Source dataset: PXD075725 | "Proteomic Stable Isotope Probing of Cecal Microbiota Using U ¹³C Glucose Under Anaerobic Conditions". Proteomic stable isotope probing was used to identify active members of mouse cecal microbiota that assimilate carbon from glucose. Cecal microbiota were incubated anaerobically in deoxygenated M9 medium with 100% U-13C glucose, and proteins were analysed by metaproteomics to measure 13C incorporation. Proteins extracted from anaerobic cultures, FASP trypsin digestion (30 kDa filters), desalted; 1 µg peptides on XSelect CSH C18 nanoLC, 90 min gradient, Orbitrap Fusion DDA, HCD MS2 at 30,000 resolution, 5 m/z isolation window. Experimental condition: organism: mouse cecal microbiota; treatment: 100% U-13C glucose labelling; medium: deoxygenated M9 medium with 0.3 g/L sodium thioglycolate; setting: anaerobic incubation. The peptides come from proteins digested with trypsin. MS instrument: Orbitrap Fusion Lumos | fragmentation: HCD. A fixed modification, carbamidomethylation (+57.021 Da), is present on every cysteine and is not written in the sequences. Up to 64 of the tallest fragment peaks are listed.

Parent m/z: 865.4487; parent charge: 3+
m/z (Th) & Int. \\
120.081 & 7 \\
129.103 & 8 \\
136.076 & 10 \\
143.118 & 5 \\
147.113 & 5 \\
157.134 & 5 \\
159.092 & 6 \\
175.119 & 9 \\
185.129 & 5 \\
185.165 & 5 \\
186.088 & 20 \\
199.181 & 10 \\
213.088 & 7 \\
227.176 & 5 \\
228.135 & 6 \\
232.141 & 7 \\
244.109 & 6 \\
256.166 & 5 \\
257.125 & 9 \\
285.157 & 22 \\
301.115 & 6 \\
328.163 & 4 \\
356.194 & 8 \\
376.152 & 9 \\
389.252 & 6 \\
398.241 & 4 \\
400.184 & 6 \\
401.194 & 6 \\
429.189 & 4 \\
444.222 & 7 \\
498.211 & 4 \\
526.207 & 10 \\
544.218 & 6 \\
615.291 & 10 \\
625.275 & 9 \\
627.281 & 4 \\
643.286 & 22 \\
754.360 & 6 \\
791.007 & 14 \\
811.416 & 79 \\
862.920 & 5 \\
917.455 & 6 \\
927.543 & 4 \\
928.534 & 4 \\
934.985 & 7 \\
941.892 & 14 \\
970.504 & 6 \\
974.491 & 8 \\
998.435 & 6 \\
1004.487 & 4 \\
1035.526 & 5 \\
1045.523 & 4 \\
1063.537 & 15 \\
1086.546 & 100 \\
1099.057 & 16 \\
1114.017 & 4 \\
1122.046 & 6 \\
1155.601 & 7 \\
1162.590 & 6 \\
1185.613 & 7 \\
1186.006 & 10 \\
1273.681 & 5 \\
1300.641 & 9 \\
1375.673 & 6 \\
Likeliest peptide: ANVIAGEAGGITQHIGAYNVTLPDGR - fairly confident, 90%
Molecular formula: C112H180N34O37; Monoisotopic mass: 2593.3249 Da; Intensity explained: 22%; Bonds covered: 10 of 25; Order taken from the database: A1-N2, G6-E7, G9-I15, G16-L22, P23-D24
Interpreted peaks: 175.119 y1, 232.141 y2, 444.222 y4, 1162.590 y11, 934.985 y18(2+), 970.504 y19(2+), 1063.537 y21(2+), 1099.057 y22(2+), 1155.601 y23(2+), 186.088 b2, 285.157 b3, 398.241 b4, 228.135 int GGI, 136.076 immonium Y